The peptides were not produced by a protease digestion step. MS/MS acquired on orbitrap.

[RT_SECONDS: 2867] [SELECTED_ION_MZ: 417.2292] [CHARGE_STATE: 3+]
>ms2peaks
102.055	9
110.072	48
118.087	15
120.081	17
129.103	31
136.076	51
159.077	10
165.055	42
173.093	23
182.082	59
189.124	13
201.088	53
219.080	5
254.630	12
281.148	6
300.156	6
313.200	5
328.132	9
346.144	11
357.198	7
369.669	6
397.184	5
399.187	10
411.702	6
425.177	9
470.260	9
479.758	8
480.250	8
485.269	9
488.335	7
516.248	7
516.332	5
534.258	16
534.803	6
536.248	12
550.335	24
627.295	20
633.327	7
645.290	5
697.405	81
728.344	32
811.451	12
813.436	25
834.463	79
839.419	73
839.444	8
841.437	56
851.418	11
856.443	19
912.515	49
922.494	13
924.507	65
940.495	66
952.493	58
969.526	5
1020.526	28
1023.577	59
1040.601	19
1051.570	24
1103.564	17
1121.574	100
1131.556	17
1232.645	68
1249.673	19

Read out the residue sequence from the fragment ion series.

The precursor, m/z 417.2292 with charge state 3+, has neutral mass 1248.666 Da.

y series | from C-terminus | start H2O + H+ (19.018):
y1 182.082: +163.064 = Y
y2 281.148: +99.066 = V
y4 550.335: +269.187 = a gap that could be L/I + R
y5 697.405: +147.070 = F
y6 834.463: +137.058 = H
y 1020.526: +186.063 = a gap that could be W, or A + D, or E + G
y 1121.574: +101.048 = T
From: last y ion; to: whole peptide (MH+); difference: 128.10 = K

Beginning at a proton (1.007), read the b ions from the N-terminus:
b 856.443: +855.436 = an open gap
b 969.526: +113.083 = L/I
Mass difference, last b ion to MH+ minus H2O: 262.14 = a gap that could be V + Y

Given the precursor mass, the b ion at 856.443 and the y ion at 550.335 break bonds that are 156.10 apart: R

Sequence with mass gaps: KT<186.063>HFRLVY. L is written for L/I.

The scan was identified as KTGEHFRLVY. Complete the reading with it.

186.063 Da is GE, whose residues add up to 186.064.
Peptide mass: 1248.662 Da (calculated).

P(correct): 99%
Peaks accounted for:
imm E 102.06
imm H 110.07
imm F 120.08
imm Y 136.08
int(TG) 159.08
y_1 182.08
y_2 281.15
b_4-NH3 399.19
int(TGEH) 425.18
b_8++ 485.27
int(FRLV) 516.33
b_9++ 534.80
b_5-NH3 536.25
y_4 550.34
y_5 697.41
y_6 834.46
b_7-NH3 839.42
b_7 856.44
b_8-NH3 952.49
b_8 969.53
y_8 1020.53
b_9-NH3 1051.57
y_9-H2O 1103.56
y_9 1121.57
parent 1249.67
Apparently also in the isolation window: AEVPTM[Oxidation]AV [z=2] - y_1 118.09, y_2 189.12, b_2 201.09, b_3 300.16, y_5 534.26, y_6 633.33, b_6 645.29